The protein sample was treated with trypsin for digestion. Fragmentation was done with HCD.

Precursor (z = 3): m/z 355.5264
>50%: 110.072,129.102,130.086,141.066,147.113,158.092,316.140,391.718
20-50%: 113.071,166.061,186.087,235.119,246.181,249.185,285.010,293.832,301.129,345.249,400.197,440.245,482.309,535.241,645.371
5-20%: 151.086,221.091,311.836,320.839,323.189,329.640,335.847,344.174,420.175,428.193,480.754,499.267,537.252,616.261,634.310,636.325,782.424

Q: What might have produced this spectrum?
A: NAPHYHVVK 0.99

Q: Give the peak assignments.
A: 158.092 [a2], 129.102 [y1-H2O], 147.113 [y1], 130.086 [y1-NH3], 391.718 [y6 2+], 110.072 [imm. H], 645.371 [y5], 235.119 [int PH], 246.181 [y2], 440.245 [y7 2+], 301.129 [int HY], 400.197 [int YHV], 345.249 [y3], 186.087 [b2], 293.832 [y7 3+], 535.241 [int PHYH], 482.309 [y4], 782.424 [y6], 634.310 [int PHYHV], 323.189 [y5 2+], 537.252 [int HYHV], 499.267 [int YHVV]